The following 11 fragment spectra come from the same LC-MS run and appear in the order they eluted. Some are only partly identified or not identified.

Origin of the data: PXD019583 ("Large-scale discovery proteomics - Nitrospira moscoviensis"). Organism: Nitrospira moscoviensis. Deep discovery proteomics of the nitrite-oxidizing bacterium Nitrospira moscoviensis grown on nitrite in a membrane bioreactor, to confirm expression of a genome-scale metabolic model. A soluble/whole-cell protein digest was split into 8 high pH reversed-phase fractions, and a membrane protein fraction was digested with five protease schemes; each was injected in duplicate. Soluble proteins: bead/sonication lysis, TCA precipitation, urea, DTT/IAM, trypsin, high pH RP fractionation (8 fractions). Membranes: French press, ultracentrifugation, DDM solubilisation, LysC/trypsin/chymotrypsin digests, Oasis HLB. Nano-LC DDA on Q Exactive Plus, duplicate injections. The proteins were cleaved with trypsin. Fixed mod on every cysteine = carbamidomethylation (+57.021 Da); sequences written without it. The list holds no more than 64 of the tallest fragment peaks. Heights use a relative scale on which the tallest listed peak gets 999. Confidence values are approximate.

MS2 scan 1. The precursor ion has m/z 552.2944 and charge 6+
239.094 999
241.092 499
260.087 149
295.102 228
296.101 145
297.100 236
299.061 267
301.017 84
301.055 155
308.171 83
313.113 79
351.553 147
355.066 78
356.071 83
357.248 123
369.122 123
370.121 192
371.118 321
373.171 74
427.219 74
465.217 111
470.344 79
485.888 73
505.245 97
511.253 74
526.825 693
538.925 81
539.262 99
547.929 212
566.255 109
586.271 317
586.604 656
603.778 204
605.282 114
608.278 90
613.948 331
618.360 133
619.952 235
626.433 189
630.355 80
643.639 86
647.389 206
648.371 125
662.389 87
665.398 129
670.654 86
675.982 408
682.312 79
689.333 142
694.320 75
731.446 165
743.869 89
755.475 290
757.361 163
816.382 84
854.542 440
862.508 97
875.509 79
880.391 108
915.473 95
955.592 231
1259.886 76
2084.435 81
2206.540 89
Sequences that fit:
* HAVDQERPSADLGHQDTVSVLPTVELRPIK picked at isotope +1 (prob. 90%)
Calculated mass: 3306.7321 Da
Intensity explained: 36%
Measured neutral mass: 3307.723 Da (M+1 peak)
Identified fragments: 357.248 y3 | 626.433 y5 | 755.475 y6 | 854.542 y7 | 955.592 y8 | 526.825 y9^2 | 351.553 y9^3 | 308.171 b3 | 603.778 b11^2 | 757.361 b14^2 | 505.245 b14^3 | 547.929 b15^3 | 586.271 b16^3 | 619.952 b17^3 | 427.219 internal-PTVE | 586.604 b16^3 isotope

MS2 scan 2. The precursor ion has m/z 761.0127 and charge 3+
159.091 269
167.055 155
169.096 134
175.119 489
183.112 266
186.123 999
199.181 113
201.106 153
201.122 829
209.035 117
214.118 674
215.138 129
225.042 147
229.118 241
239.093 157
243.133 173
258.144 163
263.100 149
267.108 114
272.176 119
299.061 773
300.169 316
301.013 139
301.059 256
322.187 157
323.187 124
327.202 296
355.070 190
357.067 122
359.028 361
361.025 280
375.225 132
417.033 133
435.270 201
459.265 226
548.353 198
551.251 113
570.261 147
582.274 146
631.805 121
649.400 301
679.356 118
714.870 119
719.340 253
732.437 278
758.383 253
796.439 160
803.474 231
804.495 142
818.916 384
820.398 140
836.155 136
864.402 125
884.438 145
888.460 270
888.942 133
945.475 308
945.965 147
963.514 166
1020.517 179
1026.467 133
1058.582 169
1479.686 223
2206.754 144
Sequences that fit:
* EVLEEHPMCAGCAM[+15.9949]TLFIR picked at isotope +1 (prob. 90%)
Calculated mass: 2279.0207 Da
Intensity explained: 25%
Measured neutral mass: 2280.016 Da (M+1 peak)
Identified fragments: 175.119 y1 | 435.270 y3 | 548.353 y4 | 649.400 y5 | 796.439 y6 | 1026.467 y17^2 | 229.118 b2 | 732.437 y6-CH4SO | 803.474 y7-CH4SO | 1479.686 y13-CH4SO | 582.274 b5-H2O | 719.340 b6-H2O | 201.122 a2

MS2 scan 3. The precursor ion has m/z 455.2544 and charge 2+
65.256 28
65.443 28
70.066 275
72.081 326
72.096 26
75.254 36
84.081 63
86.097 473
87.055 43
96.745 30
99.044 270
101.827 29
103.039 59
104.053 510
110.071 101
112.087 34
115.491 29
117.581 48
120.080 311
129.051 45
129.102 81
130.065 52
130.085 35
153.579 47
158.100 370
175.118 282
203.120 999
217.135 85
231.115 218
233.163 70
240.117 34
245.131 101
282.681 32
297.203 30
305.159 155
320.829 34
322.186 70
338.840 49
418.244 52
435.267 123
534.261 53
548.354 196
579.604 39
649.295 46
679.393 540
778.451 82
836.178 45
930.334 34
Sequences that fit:
* MVMLIFR (prob. 99%)
Calculated mass: 908.4976 Da
Error: -3.7 ppm
Intensity explained: 67%
Measured neutral mass: 908.494 Da
Identified fragments: 175.118 y1 | 322.186 y2 | 435.267 y3 | 548.354 y4 | 679.393 y5 | 231.115 b2 | 305.159 y2-NH3 | 418.244 y3-NH3 | 203.120 a2 | 217.135 internal-ML-CO | 245.131 internal-ML | 72.081 imm. V | 86.097 imm. L/I | 104.053 imm. M | 112.087 imm. R-NH3 | 120.080 imm. F

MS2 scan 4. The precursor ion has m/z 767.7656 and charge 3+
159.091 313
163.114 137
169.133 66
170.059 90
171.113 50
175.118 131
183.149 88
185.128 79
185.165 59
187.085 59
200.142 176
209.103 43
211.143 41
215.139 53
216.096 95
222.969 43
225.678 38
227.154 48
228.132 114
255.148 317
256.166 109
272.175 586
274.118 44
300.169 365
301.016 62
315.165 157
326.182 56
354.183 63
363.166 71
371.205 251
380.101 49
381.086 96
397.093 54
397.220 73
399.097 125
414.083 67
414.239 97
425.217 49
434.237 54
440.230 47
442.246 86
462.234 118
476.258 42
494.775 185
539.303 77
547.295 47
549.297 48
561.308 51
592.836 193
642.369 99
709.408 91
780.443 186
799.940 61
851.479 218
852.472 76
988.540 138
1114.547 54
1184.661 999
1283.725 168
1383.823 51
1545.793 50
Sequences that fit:
* WLAALFSGAVVPVHAAGLVAGHR picked at isotope +2 (prob. 99%)
Calculated mass: 2298.2749 Da
Intensity explained: 65%
Measured neutral mass: 2300.275 Da (M+2 peak)
Identified fragments: 175.118 y1 | 440.230 y4 | 539.303 y5 | 709.408 y7 | 780.443 y8 | 851.479 y9 | 988.540 y10 | 494.775 y10^2 | 1184.661 y12 | 592.836 y12^2 | 1283.725 y13 | 642.369 y13^2 | 300.169 b2 | 371.205 b3 | 442.246 b4 | 272.175 a2 | 171.113 internal-AV | 185.128 internal-LA | 209.103 internal-HA | 216.096 internal-SGA | 228.132 internal-GAV | 256.166 internal-LAA | 315.165 internal-SGAV | 363.166 internal-FSGA | 476.258 internal-PVHAA | 159.091 imm. W

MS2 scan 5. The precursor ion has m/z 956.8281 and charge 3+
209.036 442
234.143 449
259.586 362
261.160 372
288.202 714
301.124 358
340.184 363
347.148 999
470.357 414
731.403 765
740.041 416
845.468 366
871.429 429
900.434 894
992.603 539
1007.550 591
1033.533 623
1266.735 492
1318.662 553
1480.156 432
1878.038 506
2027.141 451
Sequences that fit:
* GRVTDEIEFLSAIEGDKYIIAQANSK picked at isotope +1 (prob. 60%)
* something unlisted (prob. 40%)
Measured neutral mass: 2867.462 Da (M+1 peak)
Identified fragments: 234.143 y2 | 731.403 y7 | 1007.550 y9 | 900.434 b8 | 1318.662 b12

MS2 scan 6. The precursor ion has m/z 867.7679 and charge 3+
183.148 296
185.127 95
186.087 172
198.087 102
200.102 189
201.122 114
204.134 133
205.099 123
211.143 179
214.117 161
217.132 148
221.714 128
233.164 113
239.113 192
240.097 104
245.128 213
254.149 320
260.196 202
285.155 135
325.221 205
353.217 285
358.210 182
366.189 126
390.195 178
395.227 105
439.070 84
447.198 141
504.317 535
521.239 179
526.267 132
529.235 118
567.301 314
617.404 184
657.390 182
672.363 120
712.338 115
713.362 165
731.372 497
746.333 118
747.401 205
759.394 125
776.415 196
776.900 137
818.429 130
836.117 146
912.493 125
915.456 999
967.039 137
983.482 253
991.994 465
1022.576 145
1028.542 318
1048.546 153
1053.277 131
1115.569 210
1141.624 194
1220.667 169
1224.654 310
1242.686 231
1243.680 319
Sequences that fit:
* VNANFNAWLAQQQSIPSPLMGEGK picked at isotope +1 (prob. 90%)
Calculated mass: 2599.2853 Da
Intensity explained: 31%
Measured neutral mass: 2600.282 Da (M+1 peak)
Identified fragments: 204.134 y2 | 390.195 y4 | 521.239 y5 | 731.372 y7 | 366.189 y7^2 | 915.456 y9 | 1028.542 y10 | 1115.569 y11 | 214.117 b2 | 285.155 b3 | 713.362 y7-H2O | 776.900 y15-H2O^2 | 529.235 b5-NH3 | 395.227 internal-IPSP | 447.198 internal-NANF | 526.267 internal-PSPLM

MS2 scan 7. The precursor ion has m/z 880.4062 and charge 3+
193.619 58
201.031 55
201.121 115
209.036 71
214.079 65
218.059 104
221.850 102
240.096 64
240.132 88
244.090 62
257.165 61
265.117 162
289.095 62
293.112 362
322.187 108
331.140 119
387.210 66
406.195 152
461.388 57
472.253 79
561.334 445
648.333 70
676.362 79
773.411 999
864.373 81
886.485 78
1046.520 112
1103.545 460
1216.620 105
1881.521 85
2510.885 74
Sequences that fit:
* YEIMM[+15.9949]TSGCANFIGCIPDATTLR picked at isotope +2 (prob. 55%)
* YEIM[+15.9949]MTSGCANFIGCIPDATTLR picked at isotope +2 (prob. 35%)
* something unlisted (prob. 10%)
These differ only in where the modification sits.
Measured neutral mass: 2638.197 Da (M+2 peak)
Identified fragments for the leading candidate: 561.334 y5 | 676.362 y6 | 773.411 y7 | 387.210 y7^2 | 886.485 y8 | 1046.520 y9 | 1103.545 y10 | 1216.620 y11 | 293.112 b2 | 406.195 b3 | 265.117 a2 | 218.059 internal-GC | 289.095 internal-GCA | 331.140 internal-IGC

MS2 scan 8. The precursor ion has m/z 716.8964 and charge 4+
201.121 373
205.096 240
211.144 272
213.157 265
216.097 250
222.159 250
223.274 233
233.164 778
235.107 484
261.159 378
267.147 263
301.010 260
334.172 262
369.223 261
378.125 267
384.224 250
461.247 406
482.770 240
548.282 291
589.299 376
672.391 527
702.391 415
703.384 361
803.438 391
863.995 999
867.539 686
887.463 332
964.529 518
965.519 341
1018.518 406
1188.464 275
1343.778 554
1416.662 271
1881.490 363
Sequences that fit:
* SVFLLSIDFDPASKPELHPQAVAILR picked at isotope +1 (prob. 60%)
* something unlisted (prob. 40%)
Measured neutral mass: 2863.556 Da (M+1 peak)
Identified fragments: 867.539 y8 | 1343.778 y12 | 672.391 y12^2 | 863.995 y16^2 | 334.172 b3 | 384.224 internal-PASK

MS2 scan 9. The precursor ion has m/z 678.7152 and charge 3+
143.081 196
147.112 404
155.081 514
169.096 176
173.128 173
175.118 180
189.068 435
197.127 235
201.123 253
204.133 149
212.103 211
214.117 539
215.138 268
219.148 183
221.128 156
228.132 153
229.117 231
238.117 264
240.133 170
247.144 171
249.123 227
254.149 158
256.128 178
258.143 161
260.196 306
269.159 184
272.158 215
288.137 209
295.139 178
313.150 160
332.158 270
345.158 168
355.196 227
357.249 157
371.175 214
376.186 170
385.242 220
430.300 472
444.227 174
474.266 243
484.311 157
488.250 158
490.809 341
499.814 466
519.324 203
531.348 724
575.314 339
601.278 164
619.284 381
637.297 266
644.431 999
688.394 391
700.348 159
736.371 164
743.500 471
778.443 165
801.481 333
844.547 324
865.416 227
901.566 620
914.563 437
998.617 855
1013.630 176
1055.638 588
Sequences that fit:
* MGVTTFVEIGPGTVLTGLIK picked at isotope +1 (prob. 99%)
Calculated mass: 2032.1278 Da
Intensity explained: 72%
Measured neutral mass: 2033.124 Da (M+1 peak)
Identified fragments: 147.112 y1 | 260.196 y2 | 430.300 y4 | 531.348 y5 | 644.431 y6 | 743.500 y7 | 844.547 y8 | 901.566 y9 | 998.617 y10 | 499.814 y10^2 | 1055.638 y11 | 189.068 b2 | 288.137 b3 | 637.297 b6 | 736.371 b7 | 865.416 b8 | 490.809 y10-H2O^2 | 519.324 y11-H2O^2 | 371.175 b4-H2O | 619.284 b6-H2O | 155.081 internal-GP | 173.128 internal-VT-CO | 197.127 internal-LT-H2O | 201.123 internal-VT | 212.103 internal-GPG | 215.138 internal-LT | 219.148 internal-FV-CO | 221.128 internal-TF-CO | 229.117 internal-VE | 238.117 internal-PGT-H2O | 240.133 internal-GVT-H2O | 247.144 internal-FV | 249.123 internal-TF | 254.149 internal-LTG-H2O | 256.128 internal-PGT | 258.143 internal-GVT | 272.158 internal-LTG | 313.150 internal-GPGT | 355.196 internal-PGTV | 376.186 internal-FVE | 385.242 internal-LTGL

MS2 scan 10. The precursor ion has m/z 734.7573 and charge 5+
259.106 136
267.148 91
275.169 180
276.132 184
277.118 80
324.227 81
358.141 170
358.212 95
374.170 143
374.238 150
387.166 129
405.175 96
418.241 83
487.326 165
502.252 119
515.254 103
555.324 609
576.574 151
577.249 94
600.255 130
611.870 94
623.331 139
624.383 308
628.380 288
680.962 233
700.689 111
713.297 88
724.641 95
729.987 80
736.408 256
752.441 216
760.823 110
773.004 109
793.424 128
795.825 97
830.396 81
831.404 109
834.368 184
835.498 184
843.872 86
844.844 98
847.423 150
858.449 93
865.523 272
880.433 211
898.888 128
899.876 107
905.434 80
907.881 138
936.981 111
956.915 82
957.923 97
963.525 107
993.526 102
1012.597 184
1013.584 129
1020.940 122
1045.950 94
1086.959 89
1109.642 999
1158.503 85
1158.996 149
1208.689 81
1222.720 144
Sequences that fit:
* MPEFFSEDLCHQAEHAIEFQLPFLQHLVGAK picked at isotope +1 (prob. 90%)
Calculated mass: 3667.7592 Da
Intensity explained: 46%
Measured neutral mass: 3668.750 Da (M+1 peak)
Identified fragments: 275.169 y3 | 374.238 y4 | 487.326 y5 | 624.383 y6 | 752.441 y7 | 865.523 y8 | 1012.597 y9 | 1109.642 y10 | 555.324 y10^2 | 1222.720 y11 | 611.870 y11^2 | 858.449 y22^3 | 358.141 b3 | 724.641 b18^3 | 358.212 internal-LPF | 374.170 internal-PEF | 387.166 internal-EFQ-H2O | 405.175 internal-EFQ | 623.331 internal-PFLQH | 736.408 internal-PFLQHL

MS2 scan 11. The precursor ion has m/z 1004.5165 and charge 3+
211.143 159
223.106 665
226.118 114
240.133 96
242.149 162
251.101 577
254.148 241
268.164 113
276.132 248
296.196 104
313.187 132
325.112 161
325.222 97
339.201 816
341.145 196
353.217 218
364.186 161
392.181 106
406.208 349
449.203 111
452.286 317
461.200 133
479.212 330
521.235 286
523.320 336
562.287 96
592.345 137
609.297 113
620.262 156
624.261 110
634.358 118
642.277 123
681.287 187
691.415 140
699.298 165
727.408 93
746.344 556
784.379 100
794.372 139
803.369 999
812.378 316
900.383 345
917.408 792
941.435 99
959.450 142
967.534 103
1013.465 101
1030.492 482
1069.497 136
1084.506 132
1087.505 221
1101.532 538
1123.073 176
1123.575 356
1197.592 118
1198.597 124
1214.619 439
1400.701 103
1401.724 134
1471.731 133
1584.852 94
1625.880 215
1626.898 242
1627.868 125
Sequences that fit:
* SYLDYGIFQPIQIASVIALNGPQDCVK picked at isotope +2 (prob. 99%)
Calculated mass: 3008.5317 Da
Intensity explained: 79%
Measured neutral mass: 3010.528 Da (M+2 peak)
Identified fragments: 406.208 y3 | 521.235 y4 | 746.344 y6 | 803.369 y7 | 917.408 y8 | 1030.492 y9 | 1101.532 y10 | 1214.619 y11 | 1400.701 y13 | 1471.731 y14 | 1584.852 y15 | 251.101 b2 | 364.186 b3 | 479.212 b4 | 642.277 b5 | 699.298 b6 | 812.378 b7 | 959.450 b8 | 1087.505 b9 | 900.383 y8-NH3 | 1013.465 y9-NH3 | 1084.506 y10-NH3 | 1197.592 y11-NH3 | 461.200 b4-H2O | 624.261 b5-H2O | 681.287 b6-H2O | 794.372 b7-H2O | 941.435 b8-H2O | 1069.497 b9-H2O | 223.106 a2 | 784.379 a7 | 211.143 internal-PI | 226.118 internal-QP | 242.149 internal-IQ | 276.132 internal-FQ | 313.187 internal-QIA | 339.201 internal-QPI | 341.145 internal-PQD | 392.181 internal-YLD | 449.203 internal-LDYG | 452.286 internal-PIQI | 523.320 internal-PIQIA | 1198.597 y11-NH3 isotope